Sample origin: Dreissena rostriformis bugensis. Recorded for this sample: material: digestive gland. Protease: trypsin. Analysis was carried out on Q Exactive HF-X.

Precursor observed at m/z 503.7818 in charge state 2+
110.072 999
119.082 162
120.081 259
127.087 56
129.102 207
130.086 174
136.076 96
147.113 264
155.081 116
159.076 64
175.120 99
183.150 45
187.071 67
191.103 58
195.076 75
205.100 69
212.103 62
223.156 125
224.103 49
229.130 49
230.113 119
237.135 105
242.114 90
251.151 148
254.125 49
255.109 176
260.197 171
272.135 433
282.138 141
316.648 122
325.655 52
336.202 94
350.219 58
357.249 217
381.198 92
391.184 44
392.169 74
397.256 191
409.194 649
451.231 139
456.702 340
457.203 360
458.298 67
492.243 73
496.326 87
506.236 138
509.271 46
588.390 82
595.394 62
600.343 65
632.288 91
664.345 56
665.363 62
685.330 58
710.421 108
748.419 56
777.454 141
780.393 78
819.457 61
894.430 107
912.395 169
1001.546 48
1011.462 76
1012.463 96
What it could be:
- TQGYVTPIK [90%]
Elemental formula: C46H75N11O14
Mass error: -0.4 ppm
Cleavages seen: 5 of 8
Neutral mass: 1005.549 Da
Explained peaks:
  147.113 y1
  260.197 y2
  357.249 y3
  458.298 y4
  777.454 y7
  230.113 b2
  129.102 y1-H2O
  130.086 y1-NH3
  212.103 b2-H2O
  136.076 Y immonium
Likely also present: DRHPGSFDIVHVK, charge 3, m/z 502.93; its peaks: b2 272.135, b3 409.194, y5 595.394, y6 710.421, b8 912.395, y9 1001.546